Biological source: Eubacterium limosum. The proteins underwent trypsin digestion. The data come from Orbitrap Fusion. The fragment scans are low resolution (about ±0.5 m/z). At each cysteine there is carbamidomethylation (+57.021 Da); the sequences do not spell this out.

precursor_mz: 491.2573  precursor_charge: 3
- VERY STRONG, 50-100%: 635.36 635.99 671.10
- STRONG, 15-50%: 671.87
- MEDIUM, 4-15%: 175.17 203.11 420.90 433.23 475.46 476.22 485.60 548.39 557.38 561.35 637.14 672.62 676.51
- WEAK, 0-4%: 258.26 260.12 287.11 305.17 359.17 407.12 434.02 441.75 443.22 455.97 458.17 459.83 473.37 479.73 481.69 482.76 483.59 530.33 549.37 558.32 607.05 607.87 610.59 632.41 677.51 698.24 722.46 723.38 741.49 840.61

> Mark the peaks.
y(5) (561.35); y(6) (632.41); y(10)++ (557.38); y(11)++ (607.05); y(12)++ (635.36); y(13)++ (671.10); b(2) (203.11); b(8)++ (420.90); y(10)-H2O++ (548.39); b(7)-H2O (723.38); a(2) (175.17)

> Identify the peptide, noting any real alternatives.
MAGVRPEVAGEIDK (0.99)

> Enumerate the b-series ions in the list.
b2 and b8.

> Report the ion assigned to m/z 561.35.
m/z 561.35 represents y(5), namely the last 5 residues (GEIDK), charge 1+.

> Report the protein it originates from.
DUF8180 domain-containing protein (B2M23_08430, A0AAC9QTW2), residues 37 to 50.

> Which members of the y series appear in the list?
y5, y6, y10, y11, y12 and y13.